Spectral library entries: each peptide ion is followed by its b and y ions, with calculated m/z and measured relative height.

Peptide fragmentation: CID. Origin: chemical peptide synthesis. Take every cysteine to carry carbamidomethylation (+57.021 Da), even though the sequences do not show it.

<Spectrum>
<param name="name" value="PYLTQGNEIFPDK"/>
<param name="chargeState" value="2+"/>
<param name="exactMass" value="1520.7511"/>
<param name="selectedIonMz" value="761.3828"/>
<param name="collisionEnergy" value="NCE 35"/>
<peak_mz>261.123 262.140 359.193 374.207 374.697 460.230 475.255 506.261 524.259 574.783 603.314 619.345 631.325 660.335 712.856 748.388 774.378 862.430 903.421 919.452 1016.505 1047.510 1148.558 1163.573 1260.626 1261.642 1375.653 1424.706</peak_mz>
<RelativeIntensity>27 6 100 26 2 1 13 71 1 2 19 14 5 5 4 8 2 11 18 79 43 38 97 91 2 67 17 5</RelativeIntensity>
<annotation>"b2" "y2" "y3" "b3" "y6^2" "y8^2" "b4" "y4" "y9^2" "y10^2" "b5" "y5" "y11^2" "b6" "y12^2" "y6" "b7" "y7" "b8" "y8" "b9" "y9" "y10" "b10" "b11" "y11" "b12" "y12"</annotation>
</Spectrum>

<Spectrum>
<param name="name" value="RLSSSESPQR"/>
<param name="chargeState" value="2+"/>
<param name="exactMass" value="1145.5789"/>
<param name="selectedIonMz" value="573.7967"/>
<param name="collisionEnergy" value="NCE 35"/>
<peak_mz>175.119 270.192 303.178 330.669 352.172 357.224 374.185 400.230 422.712 439.204 444.257 486.741 487.262 495.746 531.289 616.305 660.331 703.337 747.363 790.369 844.416 877.401 972.474 990.485</peak_mz>
<RelativeIntensity>16 1 11 3 1 5 3 17 9 20 15 11 100 19 14 10 81 9 57 6 3 21 41 32</RelativeIntensity>
<annotation>"y1" "b2" "y2" "b6^2" "y6^2" "b3" "b7^2" "y3" "b8^2" "y8^2" "b4" "b9^2" "y4" "y9^2" "b5" "y5" "b6" "y6" "b7" "y7" "b8" "y8" "b9" "y9"</annotation>
</Spectrum>

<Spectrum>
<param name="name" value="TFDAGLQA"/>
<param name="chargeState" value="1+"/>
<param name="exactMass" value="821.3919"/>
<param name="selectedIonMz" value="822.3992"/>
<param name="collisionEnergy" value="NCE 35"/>
<peak_mz>249.123 331.198 364.150 388.219 435.187 459.256 492.209 574.283 605.293 721.352 733.352</peak_mz>
<RelativeIntensity>1 3 5 3 5 10 8 21 90 2 100</RelativeIntensity>
<annotation>"b2" "y3" "b3" "y4" "b4" "y5" "b5" "y6" "b6" "y7" "b7"</annotation>
</Spectrum>

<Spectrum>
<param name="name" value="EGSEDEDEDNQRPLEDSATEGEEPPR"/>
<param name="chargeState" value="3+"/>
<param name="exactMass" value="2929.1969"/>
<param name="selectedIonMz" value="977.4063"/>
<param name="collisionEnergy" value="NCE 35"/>
<peak_mz>314.158 369.224 403.146 493.233 498.267 518.173 594.262 627.310 647.216 658.784 684.331 702.761 715.326 751.287 762.242 763.852 807.829 813.374 841.903 872.351 891.285 905.932 914.421 929.864 962.953 985.458 1006.312 1008.899 1020.467 1059.422 1072.491 1084.988 1120.355 1123.944 1142.502 1152.455 1187.517 1207.023 1216.976 1248.413 1264.536 1281.497 1316.560 1329.058 1330.024 1372.574 1404.515 1429.644 1526.697 1614.651 1858.721</peak_mz>
<RelativeIntensity>2 52 2 1 20 5 2 12 5 2 89 8 2 5 6 70 10 43 82 16 7 16 100 22 49 13 9 11 54 6 35 22 6 22 58 4 33 46 7 6 55 44 15 10 11 7 17 2 20 1 1</RelativeIntensity>
<annotation>"y5^2" "y3" "b4" "y9^2" "y4" "b5" "y11^2" "y5" "b6" "y12^2" "y6" "b12^2" "y13^2" "b13^2" "b7" "y14^2" "b14^2" "y7" "y15^2" "b15^2" "b8" "y16^2" "y8" "b16^2" "y17^2" "y9" "b9" "b18^2" "y18^2" "b19^2" "y10" "y19^2" "b10" "b20^2" "y20^2" "b21^2" "y11" "y21^2" "b22^2" "b11" "y22^2" "b23^2" "y12" "y23^2" "b24^2" "y24^2" "b12" "y13" "y14" "b14" "b16"</annotation>
</Spectrum>

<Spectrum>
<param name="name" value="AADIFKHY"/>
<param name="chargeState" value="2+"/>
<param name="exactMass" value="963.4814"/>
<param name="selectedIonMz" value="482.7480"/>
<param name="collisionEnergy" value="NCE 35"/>
<peak_mz>143.081 182.081 258.108 319.140 354.197 371.193 392.211 411.711 447.235 518.261 594.303 646.356 707.388 783.415 822.414 893.452</peak_mz>
<RelativeIntensity>8 35 44 37 12 10 18 100 62 7 62 2 26 17 36 1</RelativeIntensity>
<annotation>"b2" "y1" "b3" "y2" "y5^2" "b4" "b7^2" "y6^2" "y3" "b5" "y4" "b6" "y5" "b7" "y6" "y7"</annotation>
</Spectrum>

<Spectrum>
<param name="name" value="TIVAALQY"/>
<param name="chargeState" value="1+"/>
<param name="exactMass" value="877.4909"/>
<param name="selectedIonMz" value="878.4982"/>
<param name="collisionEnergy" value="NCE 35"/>
<peak_mz>310.140 314.207 385.245 423.224 456.282 494.261 565.298 569.366 664.366 697.424 777.451</peak_mz>
<RelativeIntensity>6 3 5 7 21 5 11 91 21 100 3</RelativeIntensity>
<annotation>"y2" "b3" "b4" "y3" "b5" "y4" "y5" "b6" "y6" "b7" "y7"</annotation>
</Spectrum>

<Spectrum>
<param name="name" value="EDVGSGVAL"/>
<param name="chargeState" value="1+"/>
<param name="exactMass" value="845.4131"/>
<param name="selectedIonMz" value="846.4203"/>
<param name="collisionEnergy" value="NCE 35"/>
<peak_mz>344.145 446.261 488.199 503.282 545.220 602.351 644.289 715.326 717.378</peak_mz>
<RelativeIntensity>2 4 5 12 8 13 100 89 2</RelativeIntensity>
<annotation>"b3" "y5" "b5" "y6" "b6" "y7" "b7" "b8" "y8"</annotation>
</Spectrum>

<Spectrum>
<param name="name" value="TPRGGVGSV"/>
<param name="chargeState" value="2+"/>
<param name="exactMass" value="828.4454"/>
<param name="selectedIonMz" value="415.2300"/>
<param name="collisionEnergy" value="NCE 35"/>
<peak_mz>118.086 199.108 205.118 262.140 284.664 316.180 355.209 356.690 361.208 364.706 469.252 475.251 568.320 625.342 631.352 712.374 728.405</peak_mz>
<RelativeIntensity>3 4 31 24 3 1 9 69 5 27 9 5 99 61 8 100 4</RelativeIntensity>
<annotation>"y1" "b2" "y2" "y3" "b6^2" "y7^2" "b3" "b8^2" "y4" "y8^2" "b5" "y6" "b6" "b7" "y7" "b8" "y8"</annotation>
</Spectrum>

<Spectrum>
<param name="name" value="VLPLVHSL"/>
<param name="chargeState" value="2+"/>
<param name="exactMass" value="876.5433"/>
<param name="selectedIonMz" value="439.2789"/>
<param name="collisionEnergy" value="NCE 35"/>
<peak_mz>213.160 333.203 389.745 423.297 455.261 665.398</peak_mz>
<RelativeIntensity>25 100 1 1 2 74</RelativeIntensity>
<annotation>"b2" "y6^2" "y7^2" "b4" "y4" "y6"</annotation>
</Spectrum>

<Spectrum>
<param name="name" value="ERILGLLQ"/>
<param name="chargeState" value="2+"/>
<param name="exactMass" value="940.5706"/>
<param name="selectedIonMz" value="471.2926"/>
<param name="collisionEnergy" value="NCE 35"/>
<peak_mz>147.076 260.160 286.151 341.716 373.245 398.258 399.235 406.771 430.266 512.319 543.350 569.341 656.434 682.425 795.509</peak_mz>
<RelativeIntensity>37 62 3 1 5 6 10 2 22 24 9 6 5 64 100</RelativeIntensity>
<annotation>"y1" "y2" "b2" "b6^2" "y3" "b7^2" "b3" "y7^2" "y4" "b4" "y5" "b5" "y6" "b6" "b7"</annotation>
</Spectrum>